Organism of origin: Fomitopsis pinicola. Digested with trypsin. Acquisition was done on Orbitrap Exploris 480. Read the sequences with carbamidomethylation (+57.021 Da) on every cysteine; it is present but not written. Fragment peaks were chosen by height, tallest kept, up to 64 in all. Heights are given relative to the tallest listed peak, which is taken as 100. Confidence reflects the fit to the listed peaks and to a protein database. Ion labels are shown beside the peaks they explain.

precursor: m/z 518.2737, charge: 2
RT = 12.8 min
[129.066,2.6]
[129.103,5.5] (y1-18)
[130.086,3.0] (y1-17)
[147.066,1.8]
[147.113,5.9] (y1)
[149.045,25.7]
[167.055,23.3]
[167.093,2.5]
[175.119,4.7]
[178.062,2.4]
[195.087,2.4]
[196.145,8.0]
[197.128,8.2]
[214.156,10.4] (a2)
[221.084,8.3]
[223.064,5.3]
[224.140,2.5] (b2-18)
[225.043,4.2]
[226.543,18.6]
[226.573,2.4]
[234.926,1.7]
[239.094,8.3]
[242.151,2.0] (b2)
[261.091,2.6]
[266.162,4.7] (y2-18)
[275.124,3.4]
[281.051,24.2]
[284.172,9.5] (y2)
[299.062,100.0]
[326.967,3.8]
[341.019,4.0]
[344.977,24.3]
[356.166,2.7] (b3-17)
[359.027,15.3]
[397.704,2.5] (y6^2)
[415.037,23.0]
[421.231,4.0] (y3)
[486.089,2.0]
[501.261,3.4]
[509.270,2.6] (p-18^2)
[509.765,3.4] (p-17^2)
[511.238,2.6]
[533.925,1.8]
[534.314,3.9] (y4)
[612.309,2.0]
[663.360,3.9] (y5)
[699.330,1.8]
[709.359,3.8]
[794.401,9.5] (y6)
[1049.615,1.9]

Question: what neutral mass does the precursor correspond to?
A neutral mass of 1034.533 Da follows from (m/z − 1.00728) × 2.

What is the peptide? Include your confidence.
QIMELHHK
Posterior probability: 99%

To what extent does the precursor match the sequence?
Against the calculated m/z of 518.2738, the error is -0.3 ppm.

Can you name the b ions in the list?
b2.

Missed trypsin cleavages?
Zero.